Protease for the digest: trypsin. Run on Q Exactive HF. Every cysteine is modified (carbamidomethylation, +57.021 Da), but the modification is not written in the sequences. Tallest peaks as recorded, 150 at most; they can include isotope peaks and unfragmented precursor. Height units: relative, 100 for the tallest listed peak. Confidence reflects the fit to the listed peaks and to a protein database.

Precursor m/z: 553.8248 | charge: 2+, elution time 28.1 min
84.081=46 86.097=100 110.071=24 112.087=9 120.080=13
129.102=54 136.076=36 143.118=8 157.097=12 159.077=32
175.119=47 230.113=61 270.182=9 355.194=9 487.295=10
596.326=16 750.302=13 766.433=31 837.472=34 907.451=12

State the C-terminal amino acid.
R, arginine.

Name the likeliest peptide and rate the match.
GVIAGIGQVHR (99%)

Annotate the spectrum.
175.12 = y1 +R, 596.33 = y5, 766.43 = y7 +GI, 837.47 = y8 +A, 157.10 = b2 +GV, 270.18 = b3 +I, 129.10 = a2, 86.10 = L/I immonium, 110.07 = H immonium, 112.09 = R-NH3 immonium

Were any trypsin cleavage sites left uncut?
No missed sites.